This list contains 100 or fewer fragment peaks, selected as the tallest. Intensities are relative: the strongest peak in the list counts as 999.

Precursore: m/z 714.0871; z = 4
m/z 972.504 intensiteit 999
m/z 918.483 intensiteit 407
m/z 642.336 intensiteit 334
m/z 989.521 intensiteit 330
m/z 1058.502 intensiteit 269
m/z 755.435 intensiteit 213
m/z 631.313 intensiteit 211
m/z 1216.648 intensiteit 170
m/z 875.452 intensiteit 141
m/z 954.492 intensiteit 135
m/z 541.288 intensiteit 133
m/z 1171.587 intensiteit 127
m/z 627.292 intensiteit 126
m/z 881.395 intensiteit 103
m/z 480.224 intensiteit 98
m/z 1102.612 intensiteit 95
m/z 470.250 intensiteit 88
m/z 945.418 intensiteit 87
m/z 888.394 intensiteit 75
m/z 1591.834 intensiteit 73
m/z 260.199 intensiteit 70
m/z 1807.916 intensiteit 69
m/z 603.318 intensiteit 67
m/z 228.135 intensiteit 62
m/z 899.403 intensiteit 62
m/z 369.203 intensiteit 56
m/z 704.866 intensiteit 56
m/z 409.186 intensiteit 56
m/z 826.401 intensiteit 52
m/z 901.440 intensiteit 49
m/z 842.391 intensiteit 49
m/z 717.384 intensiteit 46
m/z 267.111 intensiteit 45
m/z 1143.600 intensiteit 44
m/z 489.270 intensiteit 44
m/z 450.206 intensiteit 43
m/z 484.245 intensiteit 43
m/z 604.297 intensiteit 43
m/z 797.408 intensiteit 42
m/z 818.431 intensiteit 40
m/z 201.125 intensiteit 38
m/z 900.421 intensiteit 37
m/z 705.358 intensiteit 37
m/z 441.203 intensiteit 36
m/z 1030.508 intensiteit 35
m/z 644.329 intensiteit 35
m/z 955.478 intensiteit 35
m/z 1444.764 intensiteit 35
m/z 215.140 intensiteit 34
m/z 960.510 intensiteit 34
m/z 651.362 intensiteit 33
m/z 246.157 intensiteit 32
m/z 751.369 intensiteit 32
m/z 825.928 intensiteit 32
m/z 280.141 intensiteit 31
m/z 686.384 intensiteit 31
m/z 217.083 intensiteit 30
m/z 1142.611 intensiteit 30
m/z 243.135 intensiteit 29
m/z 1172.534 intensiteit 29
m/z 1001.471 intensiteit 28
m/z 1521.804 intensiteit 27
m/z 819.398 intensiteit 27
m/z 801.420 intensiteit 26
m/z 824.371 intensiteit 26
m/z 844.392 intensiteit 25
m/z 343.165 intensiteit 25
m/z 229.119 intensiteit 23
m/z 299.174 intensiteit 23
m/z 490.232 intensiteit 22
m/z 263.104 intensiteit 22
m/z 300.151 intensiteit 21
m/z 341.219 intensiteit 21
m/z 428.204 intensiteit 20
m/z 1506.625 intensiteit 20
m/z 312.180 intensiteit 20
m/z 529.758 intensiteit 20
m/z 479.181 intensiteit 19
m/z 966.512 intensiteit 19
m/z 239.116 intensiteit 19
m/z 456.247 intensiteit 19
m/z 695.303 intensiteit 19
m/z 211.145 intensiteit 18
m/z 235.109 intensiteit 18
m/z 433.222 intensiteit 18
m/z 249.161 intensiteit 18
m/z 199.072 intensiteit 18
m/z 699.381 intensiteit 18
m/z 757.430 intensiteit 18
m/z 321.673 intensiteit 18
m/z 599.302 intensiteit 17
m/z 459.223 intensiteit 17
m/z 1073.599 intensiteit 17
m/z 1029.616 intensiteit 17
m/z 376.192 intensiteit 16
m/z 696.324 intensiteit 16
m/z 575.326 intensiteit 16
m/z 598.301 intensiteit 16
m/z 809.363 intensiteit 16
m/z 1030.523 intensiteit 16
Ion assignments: y2 +HR at 312.180; y3 +G at 369.203; y4 +T at 470.250; y5 +A at 541.288; y6 +T at 642.336; y6++ at 321.673; y8 +YL at 918.483; y9 +A at 989.521; y10 +L at 1102.612; y11 +N at 1216.648; y13 +DI at 1444.764; y14 +F at 1591.834; y16 +SE at 1807.916; b3 +AAH at 280.141; b4 +E at 409.186; b5 +A at 480.224; b6 +F at 627.292; b8 +QS at 842.391; b9 +G at 899.403; b9++ at 450.206; y9-NH3 at 972.504; b8-H2O at 824.371; b9-H2O at 881.395; b9-H2O++ at 441.203; a6 at 599.302; int. SE-H2O at 199.072; int. DI-CO at 201.125; int. LT at 215.140; int. SE at 217.083; int. IN at 228.135; int. DI at 229.119; int. AY at 235.109; int. HE-CO at 239.116; int. FD at 263.104; int. HE at 267.111; int. NLA at 299.174; int. INL at 341.219; int. DIN at 343.165; int. FDI at 376.192; int. DINL at 456.247; int. SEFD at 479.181; int. FDIN at 490.232
Rank 1: AAHEAFQSGM(ox)SEFDINLAYLTATGHR
Chance of being right: 99%
Alternatives: none close
Error: +0.2 ppm
Intensity explained: 58%
Order not fixed by the main ion series: A1-H3, Q7-S8, S11-E12, D14-I15, Y19-L20, H25-R26

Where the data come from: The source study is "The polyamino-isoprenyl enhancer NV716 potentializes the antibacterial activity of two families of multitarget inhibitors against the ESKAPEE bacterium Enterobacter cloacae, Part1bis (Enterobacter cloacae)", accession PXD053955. Sample source (organism): Enterobacter cloacae. Sample details: strain: ATCC 23355; material: cell lysate; extract: streptavidin enrichment of click-labelled proteins. Proteins were digested with trypsin. Data were collected on Q Exactive Plus. These are deconvoluted peaks, so an ion of higher charge, the precursor included, can appear at its 1+ m/z.